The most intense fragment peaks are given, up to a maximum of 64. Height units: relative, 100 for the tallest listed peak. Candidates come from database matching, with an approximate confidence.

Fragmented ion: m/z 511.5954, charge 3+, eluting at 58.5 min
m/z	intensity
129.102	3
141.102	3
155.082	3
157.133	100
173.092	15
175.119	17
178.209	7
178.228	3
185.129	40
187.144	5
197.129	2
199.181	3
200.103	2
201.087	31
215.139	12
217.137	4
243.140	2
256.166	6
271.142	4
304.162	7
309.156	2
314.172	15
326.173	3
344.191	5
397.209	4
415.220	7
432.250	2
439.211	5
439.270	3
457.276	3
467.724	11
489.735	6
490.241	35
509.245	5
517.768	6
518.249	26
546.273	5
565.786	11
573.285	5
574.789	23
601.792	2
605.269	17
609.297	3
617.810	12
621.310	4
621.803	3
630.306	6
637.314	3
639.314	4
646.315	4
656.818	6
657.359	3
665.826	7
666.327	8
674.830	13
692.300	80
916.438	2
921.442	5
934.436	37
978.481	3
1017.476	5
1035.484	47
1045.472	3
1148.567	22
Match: ALAELTK(gg)SDWER (0.99)
Formula: C66H105N19O23
Matched intensity: 84%
Observed mass: 1531.764 Da
Peak assignments: 175.119 [y1 +R], 304.162 [y2 +E], 490.241 [y3 +W], 605.269 [y4 +D], 692.300 [y5 +S], 934.436 [y6 +K(gg)], 467.724 [y6++], 1035.484 [y7 +T], 518.249 [y7++], 1148.567 [y8 +L], 574.789 [y8++], 639.314 [y9++ +E], 674.830 [y10++ +A], 185.129 [b2 +AL], 256.166 [b3 +A], 916.438 [y6-H2O], 1017.476 [y7-H2O], 509.245 [y7-H2O++], 565.786 [y8-H2O++], 630.306 [y9-H2O++], 665.826 [y10-H2O++], 157.133 [a2], 173.092 [internal AE-CO], 187.144 [internal LT-CO], 197.129 [internal LT-H2O], 201.087 [internal AE], 215.139 [internal LT], 314.172 [internal LAE], 344.191 [internal TK(gg)], 415.220 [internal AELT], 439.270 [internal LTK(gg)-H2O], 457.276 [internal LTK(gg)], 666.327 [y10-H2O++ 13C]

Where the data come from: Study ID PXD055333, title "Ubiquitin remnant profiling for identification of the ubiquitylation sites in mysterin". The sample comes from Homo sapiens. Experimental condition: strain: HEK293T; material: cells; genotype: mysterin RING finger mutant (H4014N) overexpression; extract: K-ε-GG ubiquitin remnant peptide enrichment. The peptides come from proteins digested with trypsin. MS instrument: Orbitrap Fusion Lumos | fragmentation: HCD.